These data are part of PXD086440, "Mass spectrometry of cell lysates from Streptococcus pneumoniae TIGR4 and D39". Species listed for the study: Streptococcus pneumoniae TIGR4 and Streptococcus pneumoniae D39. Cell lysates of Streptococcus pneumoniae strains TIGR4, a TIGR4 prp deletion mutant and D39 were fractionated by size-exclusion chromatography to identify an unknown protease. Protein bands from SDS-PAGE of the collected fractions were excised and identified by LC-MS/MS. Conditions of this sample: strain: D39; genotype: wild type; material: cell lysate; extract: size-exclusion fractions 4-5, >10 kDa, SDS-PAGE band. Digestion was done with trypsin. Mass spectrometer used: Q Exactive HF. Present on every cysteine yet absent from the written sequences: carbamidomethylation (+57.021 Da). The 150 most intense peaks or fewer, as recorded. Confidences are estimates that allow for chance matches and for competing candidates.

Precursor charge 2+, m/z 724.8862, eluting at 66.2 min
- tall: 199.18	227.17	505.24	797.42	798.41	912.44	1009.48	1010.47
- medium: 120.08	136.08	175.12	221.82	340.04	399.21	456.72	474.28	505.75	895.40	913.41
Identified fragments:
- 175.12: y1+ +R
- 474.28: y3+ +WL
- 797.42: y6+ +GHE
- 399.21: y6++
- 912.44: y7+ +D
- 456.72: y7++
- 1009.48: y8+ +P
- 505.24: y8++
- 227.17: b2+ +LL
- 895.40: y7-NH3+
- 199.18: a2+
Top hit: LLVNPDGHEWLR
Conf.: confident, 99%
Calculated monoisotopic mass: 1447.7572 Da
Precursor error: +0.4 ppm
Matched intensity: 76%
Cleavages seen: 6 of 11
Protein: Cps2T (cps2T, Q9ZII4)
Residues: 127-138
Residues the ladder does not order: V3-N4, G7-E9, W10-L11